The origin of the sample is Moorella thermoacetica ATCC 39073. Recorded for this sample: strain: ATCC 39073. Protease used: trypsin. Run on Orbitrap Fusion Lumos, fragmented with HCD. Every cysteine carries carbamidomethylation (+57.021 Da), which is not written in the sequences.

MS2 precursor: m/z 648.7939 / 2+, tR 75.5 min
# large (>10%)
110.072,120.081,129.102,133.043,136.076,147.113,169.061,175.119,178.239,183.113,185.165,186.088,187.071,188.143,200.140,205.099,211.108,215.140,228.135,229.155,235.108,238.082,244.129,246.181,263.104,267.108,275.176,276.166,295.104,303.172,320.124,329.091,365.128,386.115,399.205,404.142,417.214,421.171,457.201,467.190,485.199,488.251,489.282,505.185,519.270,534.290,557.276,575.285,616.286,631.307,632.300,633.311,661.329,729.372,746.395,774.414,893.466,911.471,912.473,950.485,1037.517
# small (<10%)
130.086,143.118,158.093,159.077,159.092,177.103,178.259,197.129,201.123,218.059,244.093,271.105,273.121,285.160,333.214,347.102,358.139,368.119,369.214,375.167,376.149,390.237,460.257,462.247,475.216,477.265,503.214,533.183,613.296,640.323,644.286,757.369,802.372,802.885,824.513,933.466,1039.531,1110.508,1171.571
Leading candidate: EGCGFLNGWTR
ID confidence: 99%
Precursor error: +1.2 ppm
Matched intensity: 39%
Observed mass: 1295.573 Da
Stretches of unproven order: E1-G2
Peak assignments: imm(F) 120.081, imm(C(cam)) 133.043, y(1)-NH3 158.093, a(2) 159.077, imm(W) 159.092, b(2)-H2O 169.061, y(1) 175.119, b(2) 187.071, y(2) 276.166, b(3)-H2O 329.091, b(3) 347.102, int. CGF 365.128, b(4)-H2O 386.115, y(3) 462.247, y(4) 519.270, b(5)-H2O 533.183, y(5)-NH3 616.286, y(5) 633.311, y(6)-NH3 729.372, y(6) 746.395, y(7) 893.466, y(8)-NH3 933.466, y(8) 950.485, y(9) 1110.508